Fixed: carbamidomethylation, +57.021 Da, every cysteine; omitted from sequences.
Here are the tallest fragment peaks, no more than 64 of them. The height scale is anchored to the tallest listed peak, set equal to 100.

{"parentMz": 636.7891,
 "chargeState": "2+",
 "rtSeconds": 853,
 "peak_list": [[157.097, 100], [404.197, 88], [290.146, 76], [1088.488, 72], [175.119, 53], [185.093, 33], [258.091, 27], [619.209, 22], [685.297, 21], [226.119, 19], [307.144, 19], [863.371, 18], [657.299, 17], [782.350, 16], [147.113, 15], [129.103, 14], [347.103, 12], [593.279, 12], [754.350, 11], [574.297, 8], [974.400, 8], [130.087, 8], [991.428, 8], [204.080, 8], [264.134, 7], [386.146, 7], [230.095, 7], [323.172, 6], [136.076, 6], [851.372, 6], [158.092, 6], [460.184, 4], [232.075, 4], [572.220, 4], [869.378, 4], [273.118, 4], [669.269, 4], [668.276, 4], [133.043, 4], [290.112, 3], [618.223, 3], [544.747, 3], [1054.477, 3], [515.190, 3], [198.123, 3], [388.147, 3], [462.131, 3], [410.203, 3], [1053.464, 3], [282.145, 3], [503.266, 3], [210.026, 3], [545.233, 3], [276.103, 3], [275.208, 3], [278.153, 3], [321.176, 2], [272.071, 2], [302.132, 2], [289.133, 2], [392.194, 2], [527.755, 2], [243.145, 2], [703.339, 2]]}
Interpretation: SPPQCEGLPCK (99%)
Formula: C52H85N15O18S2
Precursor mass error: -0.2 ppm
Bonds covered: 9 of 10
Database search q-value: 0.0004
Protein: Complement factor H (CFH, P08603)
Observed mass: 1271.564 Da
Specificity: one end was not made by the enzyme
Fragment assignments: 157.10 [a2]; 404.20 [y3]; 1088.49 [y9]; 185.09 [b2]; 258.09 [int(PC)]; 685.30 [int(PQCEGL)]; 226.12 [int(PQ)]; 307.14 [y2]; 863.37 [y7]; 147.11 [y1]; 129.10 [y1-H2O]; 347.10 [int(CEG)]; 593.28 [y10²⁺]; 574.30 [y5]; 974.40 [y8-NH3]; 130.09 [y1-NH3]; 991.43 [y8]; 264.13 [b3-H2O]; 230.10 [int(PC-CO)]; 323.17 [int(PPQ)]; 851.37 [b8-H2O]; 460.18 [int(CEGL)]; 869.38 [b8]; 669.27 [int(PPQCEG)]; 133.04 [immonium C(cam)]; 290.11 [y2-NH3]; 544.75 [y9²⁺]; 515.19 [int(PQCE)]; 198.12 [int(PQ-CO)]; 410.20 [b4]; 282.15 [b3]; 289.13 [y2-H2O]; 392.19 [b4-H2O]; 703.34 [y6]

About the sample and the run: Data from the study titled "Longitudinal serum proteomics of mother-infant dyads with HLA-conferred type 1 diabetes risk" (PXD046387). This sample is of Homo sapiens origin. Serum proteomes were profiled longitudinally in mother-infant dyads with HLA-conferred type 1 diabetes susceptibility, where infants were weaned to extensively hydrolyzed or regular infant formula. Maternal samples were taken in pregnancy, at delivery and postpartum, and infant samples from cord blood onward, to study feeding effects, dyad correlations and perinatal and age-related changes. The sample: material: serum; clinical group: HLA-conferred type 1 diabetes risk. enzyme=trypsin. MS instrument: Q Exactive HF | fragmentation: HCD.